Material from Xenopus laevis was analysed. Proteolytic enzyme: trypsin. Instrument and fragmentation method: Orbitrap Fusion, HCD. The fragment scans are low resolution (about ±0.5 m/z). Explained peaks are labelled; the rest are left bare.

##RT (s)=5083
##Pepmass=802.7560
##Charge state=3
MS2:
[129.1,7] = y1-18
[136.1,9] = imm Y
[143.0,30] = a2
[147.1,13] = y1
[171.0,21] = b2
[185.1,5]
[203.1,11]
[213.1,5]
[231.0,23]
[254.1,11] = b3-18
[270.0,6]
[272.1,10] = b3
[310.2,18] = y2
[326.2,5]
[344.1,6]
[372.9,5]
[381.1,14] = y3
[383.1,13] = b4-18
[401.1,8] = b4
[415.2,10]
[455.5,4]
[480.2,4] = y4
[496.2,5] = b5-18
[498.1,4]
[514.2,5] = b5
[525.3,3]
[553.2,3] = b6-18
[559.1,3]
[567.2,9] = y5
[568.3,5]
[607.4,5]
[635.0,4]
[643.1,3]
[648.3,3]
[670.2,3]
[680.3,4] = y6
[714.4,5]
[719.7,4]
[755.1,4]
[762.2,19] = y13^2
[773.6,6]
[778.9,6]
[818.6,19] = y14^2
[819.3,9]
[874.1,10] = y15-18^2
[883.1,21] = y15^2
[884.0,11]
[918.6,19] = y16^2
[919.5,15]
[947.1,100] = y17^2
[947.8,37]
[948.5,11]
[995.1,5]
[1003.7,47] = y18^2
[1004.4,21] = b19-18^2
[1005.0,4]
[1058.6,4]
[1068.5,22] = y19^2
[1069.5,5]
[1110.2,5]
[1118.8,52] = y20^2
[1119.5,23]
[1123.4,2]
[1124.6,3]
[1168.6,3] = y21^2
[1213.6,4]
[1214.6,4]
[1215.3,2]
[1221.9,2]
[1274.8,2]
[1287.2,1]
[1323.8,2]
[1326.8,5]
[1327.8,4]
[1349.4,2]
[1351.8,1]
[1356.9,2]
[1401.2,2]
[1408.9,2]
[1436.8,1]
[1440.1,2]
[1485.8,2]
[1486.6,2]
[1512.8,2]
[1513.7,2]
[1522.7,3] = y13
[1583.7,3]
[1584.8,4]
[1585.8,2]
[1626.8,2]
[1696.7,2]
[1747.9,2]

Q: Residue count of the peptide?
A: It contains 22 residues.

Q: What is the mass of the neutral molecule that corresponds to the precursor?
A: Neutral mass = 3 × (m/z − 1.00728) = 2405.246 Da.

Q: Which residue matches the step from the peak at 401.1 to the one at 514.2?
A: The difference is 113.1, which corresponds to leucine or isoleucine (L/I), residue mass 113.1.

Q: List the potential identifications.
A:
1. AVTELGAELSNEERNLLSVAYK (0.99)

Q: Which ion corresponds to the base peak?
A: The identity of the m/z 947.1 peak is y17^2: the last 17 residues (GAELSNEERNLLSVAYK), charge 2+.